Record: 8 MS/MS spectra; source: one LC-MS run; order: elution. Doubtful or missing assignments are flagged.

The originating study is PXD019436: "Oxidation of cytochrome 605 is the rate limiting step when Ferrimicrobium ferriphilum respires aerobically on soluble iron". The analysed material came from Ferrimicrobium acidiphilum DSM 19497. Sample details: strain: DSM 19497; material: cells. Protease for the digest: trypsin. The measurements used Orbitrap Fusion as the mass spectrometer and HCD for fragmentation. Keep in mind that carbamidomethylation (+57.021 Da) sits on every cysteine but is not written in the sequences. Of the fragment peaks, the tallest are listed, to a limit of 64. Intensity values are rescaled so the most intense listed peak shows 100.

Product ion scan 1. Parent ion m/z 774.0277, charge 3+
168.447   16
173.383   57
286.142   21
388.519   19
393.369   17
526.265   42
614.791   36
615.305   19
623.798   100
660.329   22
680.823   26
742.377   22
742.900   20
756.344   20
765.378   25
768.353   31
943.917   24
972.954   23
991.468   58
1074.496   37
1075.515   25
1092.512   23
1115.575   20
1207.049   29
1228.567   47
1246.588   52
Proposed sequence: LSASGPSTCVNPGTGSNQCGAGIK
How sure: 0.60
Lower-ranked matches: something else (prob. 0.40)
Ions assigned: 286.142 is int. PST, 614.791 is y13-H2O²⁺, 623.798 is y13²⁺, 680.823 is y14²⁺, 768.353 is prec-NH3³⁺, 991.468 is y10, 1074.496 is b11, 1092.512 is y11, 1228.567 is b13, 1246.588 is y13

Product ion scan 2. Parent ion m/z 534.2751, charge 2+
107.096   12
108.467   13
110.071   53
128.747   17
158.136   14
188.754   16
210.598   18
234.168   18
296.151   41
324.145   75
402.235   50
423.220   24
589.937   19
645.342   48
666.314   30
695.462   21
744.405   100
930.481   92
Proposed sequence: HWVGWPSAK
How sure: 0.99
Lower-ranked matches: none close
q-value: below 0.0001 | Protein match: Oligopeptide-binding protein AppA (appA2, A0A0D8FSY8) | Order taken from the database: G4-W5, P6-K9
Ions assigned: 110.071 is imm H, 296.151 is a2, 324.145 is b2, 402.235 is y4, 423.220 is b3, 645.342 is y6, 666.314 is b5, 744.405 is y7, 930.481 is y8

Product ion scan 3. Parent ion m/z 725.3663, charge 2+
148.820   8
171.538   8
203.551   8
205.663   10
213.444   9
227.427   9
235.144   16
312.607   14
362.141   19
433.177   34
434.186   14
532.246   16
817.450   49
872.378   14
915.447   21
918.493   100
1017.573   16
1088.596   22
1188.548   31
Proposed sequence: VDM(+15.99)AVTGGAEAAITK
How sure: 0.90
Lower-ranked matches: none close
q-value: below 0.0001 | Protein match: 3-oxoacyl-[acyl-carrier-protein] synthase 2 (fabF2, A0A0D8FRM2) | Order taken from the database: V1-M3, G7-K15
Ions assigned: 362.141 is b3, 433.177 is b4, 532.246 is b5, 817.450 is y9, 918.493 is y10, 1017.573 is y11, 1088.596 is y12

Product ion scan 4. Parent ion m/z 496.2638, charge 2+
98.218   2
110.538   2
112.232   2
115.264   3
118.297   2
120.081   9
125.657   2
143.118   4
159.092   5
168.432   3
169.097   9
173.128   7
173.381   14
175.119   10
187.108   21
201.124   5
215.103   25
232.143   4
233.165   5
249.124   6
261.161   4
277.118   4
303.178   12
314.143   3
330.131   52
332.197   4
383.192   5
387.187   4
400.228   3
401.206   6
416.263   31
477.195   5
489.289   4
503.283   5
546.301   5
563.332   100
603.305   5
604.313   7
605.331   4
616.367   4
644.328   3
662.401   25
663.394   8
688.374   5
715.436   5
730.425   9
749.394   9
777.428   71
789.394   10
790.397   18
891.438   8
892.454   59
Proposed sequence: VDDVFLAGR
How sure: 0.99
Lower-ranked matches: none close
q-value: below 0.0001 | Protein match: Dihydroorotase (pyrC, A0A0D8FVS4) | Order taken from the database: none
Ions assigned: 120.081 is imm F, 175.119 is y1, 187.108 is a2, 215.103 is b2, 232.143 is y2, 233.165 is int. FL-CO, 261.161 is int. FL, 303.178 is y3, 330.131 is b3, 332.197 is int. FLA, 416.263 is y4, 546.301 is y5-NH3, 563.332 is y5, 662.401 is y6, 777.428 is y7, 892.454 is y8

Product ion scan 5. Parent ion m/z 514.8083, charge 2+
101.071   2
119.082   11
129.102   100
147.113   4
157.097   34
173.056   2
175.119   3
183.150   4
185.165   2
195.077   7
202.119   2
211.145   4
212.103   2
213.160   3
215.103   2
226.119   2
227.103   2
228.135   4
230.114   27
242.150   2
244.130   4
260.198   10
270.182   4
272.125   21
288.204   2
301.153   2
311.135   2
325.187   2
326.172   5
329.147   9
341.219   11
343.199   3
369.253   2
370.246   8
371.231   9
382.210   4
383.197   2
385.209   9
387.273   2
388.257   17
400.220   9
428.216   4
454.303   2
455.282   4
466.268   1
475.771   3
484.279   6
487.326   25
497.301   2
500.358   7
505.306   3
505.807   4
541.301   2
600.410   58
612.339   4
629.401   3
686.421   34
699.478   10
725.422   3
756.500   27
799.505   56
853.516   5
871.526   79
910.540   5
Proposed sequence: TQLGELVIR
How sure: 0.99
Lower-ranked matches: none close
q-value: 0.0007 | Protein match: Prolyl tripeptidyl peptidase (ptpA2, A0A0D8FVB9) | Order taken from the database: T1-Q2
Ions assigned: 101.071 is imm Q, 175.119 is y1, 202.119 is a2, 212.103 is b2-H2O, 230.114 is b2, 288.204 is y2, 325.187 is b3-H2O, 326.172 is b3-NH3, 343.199 is b3, 370.246 is y3-NH3, 382.210 is b4-H2O, 383.197 is b4-NH3, 387.273 is y3, 400.220 is b4, 428.216 is int. QLGE, 455.282 is y8-H2O²⁺, 500.358 is y4, 505.807 is prec-H2O²⁺, 629.401 is y5, 686.421 is y6, 799.505 is y7, 910.540 is y8-NH3

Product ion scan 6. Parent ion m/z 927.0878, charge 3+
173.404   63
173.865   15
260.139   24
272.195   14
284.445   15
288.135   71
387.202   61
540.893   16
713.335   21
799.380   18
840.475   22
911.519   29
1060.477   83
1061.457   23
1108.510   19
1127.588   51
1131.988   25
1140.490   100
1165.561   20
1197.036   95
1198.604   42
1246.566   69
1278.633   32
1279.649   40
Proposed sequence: TWVLCGDGDMM(+15.99)EGIASEASSLAGHLR
How sure: 0.50
Lower-ranked matches: TWVLCGDGDM(+15.99)MEGIASEASSLAGHLR (prob. 0.40)
Positional isomers that this scan does not fully resolve.
Protein match: Transketolase (tkt1, A0A0D8FXP6)
Ions assigned for the leading candidate: 260.139 is a2, 288.135 is b2, 387.202 is b3, 840.475 is y8, 911.519 is y9, 1060.477 is y21²⁺, 1127.588 is y11, 1131.988 is y22-NH3²⁺, 1140.490 is y22²⁺, 1197.036 is y23²⁺, 1198.604 is y12, 1246.566 is y24²⁺

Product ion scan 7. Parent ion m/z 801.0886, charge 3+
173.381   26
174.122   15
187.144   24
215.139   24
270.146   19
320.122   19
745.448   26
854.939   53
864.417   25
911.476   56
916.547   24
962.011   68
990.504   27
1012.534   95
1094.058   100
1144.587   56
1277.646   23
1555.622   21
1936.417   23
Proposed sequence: ITYTTIQNWSSNVYNLVTKR
How sure: 0.90
Lower-ranked matches: none close
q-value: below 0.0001 | Protein match: FeS cluster assembly protein SufB (sufB, A0A0D8FY05) | Order taken from the database: Q7-R20
Ions assigned: 187.144 is a2, 215.139 is b2, 854.939 is y14²⁺, 911.476 is y15²⁺, 962.011 is y16²⁺, 1012.534 is y17²⁺, 1094.058 is y18²⁺, 1144.587 is y19²⁺

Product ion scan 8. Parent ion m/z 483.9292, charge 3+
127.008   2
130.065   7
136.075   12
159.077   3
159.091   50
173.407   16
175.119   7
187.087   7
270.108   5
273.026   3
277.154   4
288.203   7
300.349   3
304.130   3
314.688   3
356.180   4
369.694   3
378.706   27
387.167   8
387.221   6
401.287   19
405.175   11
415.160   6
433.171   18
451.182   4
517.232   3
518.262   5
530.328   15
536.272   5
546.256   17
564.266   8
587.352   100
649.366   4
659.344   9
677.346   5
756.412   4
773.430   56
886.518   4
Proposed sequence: EGTYLLWGELLR
How sure: 0.99
Lower-ranked matches: none close
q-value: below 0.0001 | Protein match: cysteine-S-conjugate beta-lyase (patB, A0A0D8FX10) | Order taken from the database: E1-Y4
Ions assigned: 136.075 is imm Y, 159.077 is a2, 159.091 is imm W, 175.119 is y1, 270.108 is b3-H2O, 277.154 is int. YL, 288.203 is y2, 378.706 is y6-NH3²⁺, 387.221 is y6²⁺, 401.287 is y3, 433.171 is b4-H2O, 451.182 is b4, 530.328 is y4, 536.272 is a5, 546.256 is b5-H2O, 564.266 is b5, 587.352 is y5, 659.344 is b6-H2O, 677.346 is b6, 773.430 is y6, 886.518 is y7